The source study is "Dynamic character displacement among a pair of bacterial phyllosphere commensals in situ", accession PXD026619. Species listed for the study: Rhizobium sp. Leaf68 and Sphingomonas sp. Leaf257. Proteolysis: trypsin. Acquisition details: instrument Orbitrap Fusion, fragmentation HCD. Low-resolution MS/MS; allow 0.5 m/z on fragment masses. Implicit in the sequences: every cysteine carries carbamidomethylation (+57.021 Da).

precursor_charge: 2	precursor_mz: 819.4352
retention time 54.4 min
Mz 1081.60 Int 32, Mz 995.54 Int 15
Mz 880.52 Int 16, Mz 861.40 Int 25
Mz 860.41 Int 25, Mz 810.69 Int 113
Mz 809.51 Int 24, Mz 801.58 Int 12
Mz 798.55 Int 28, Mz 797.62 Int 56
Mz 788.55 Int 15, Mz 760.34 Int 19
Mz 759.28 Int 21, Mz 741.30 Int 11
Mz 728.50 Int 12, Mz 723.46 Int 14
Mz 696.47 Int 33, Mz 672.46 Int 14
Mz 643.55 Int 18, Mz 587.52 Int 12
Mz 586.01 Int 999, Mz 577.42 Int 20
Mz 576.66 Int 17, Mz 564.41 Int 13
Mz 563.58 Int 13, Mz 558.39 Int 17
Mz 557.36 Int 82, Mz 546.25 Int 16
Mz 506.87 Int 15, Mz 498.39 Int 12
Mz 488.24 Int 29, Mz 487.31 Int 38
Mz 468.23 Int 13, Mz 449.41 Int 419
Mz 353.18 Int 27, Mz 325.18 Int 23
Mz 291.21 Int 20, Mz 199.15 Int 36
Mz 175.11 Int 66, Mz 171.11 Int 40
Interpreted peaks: 175.11 (y1), 557.36 (y5), 449.41 (y8²⁺), 586.01 (y11²⁺), 353.18 (b4), 1081.60 (b11), 696.47 (y6-NH3), 809.51 (y7-NH3), 325.18 (a4), 810.69 (precursor-H2O²⁺), 558.39 (y5 M+1)
Shortlist:
- [Gln->pyro-Glu]-QAAVDGTDAIRPATLR - 0.90
Modified residues: cyclisation to pyroglutamate on the N-terminus; Elemental formula: C69H116N22O24; Calculated mass: 1636.8533 Da; Precursor error: +1.6 ppm; Matched intensity: 76%; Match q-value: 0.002; Source protein: TonB-dependent receptor (N4G62_01805, A0ABU5LLF3); Residues: 99-114; Neutral mass: 1636.856 Da; Residues the ladder does not order: Q1-V4, G6-D8, A9-R11, P12-L15